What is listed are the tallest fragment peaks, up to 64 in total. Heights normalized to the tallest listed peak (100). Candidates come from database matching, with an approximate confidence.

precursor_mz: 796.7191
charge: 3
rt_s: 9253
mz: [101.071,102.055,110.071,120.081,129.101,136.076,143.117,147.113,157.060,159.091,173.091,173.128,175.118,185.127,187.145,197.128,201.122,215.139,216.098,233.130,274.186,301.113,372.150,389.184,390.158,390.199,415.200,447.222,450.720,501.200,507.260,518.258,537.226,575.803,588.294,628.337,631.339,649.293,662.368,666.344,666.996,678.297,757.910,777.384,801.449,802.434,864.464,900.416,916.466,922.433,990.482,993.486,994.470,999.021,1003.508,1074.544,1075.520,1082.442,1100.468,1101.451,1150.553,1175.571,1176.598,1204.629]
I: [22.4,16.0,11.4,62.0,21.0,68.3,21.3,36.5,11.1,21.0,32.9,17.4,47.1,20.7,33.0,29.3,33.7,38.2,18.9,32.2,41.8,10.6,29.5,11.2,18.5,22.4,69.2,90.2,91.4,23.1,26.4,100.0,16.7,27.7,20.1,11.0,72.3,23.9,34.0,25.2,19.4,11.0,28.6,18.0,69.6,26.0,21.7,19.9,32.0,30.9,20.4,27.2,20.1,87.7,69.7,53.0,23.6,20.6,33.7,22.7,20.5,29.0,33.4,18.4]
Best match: SSSGAYGGGYGGVLTASDGLLAGNEK [fairly confident, 90%]
Elemental formula: C101H158N28O39; Precursor mass error: +4.8 ppm; Intensity explained: 40%; Bond coverage: 12 of 25; Species: Homo sapiens; Residues the ladder does not order: S1-A5, Y6-V13, G19-L20, N24-E25
Annotated peaks:
y5	518.26
y4	447.22
y6	631.34
y10	1003.51
y8	801.45
imm. Y	136.08
y11	1074.54
y1	147.11
b13	1100.47
y9	916.47
b5-H2O	372.15
y12	1175.57
y3	390.20
y1-H2O	129.10
b13-H2O	1082.44
y12^2	588.29
int. SGA	216.10
b5	390.16
imm. E	102.06
b2-H2O	157.06
b4-H2O	301.11

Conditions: Source organism: Homo sapiens. The sample: material: colorectal tissue, microdissected cells (FFPE); clinical group: adenoma. Acquired with HCD fragmentation.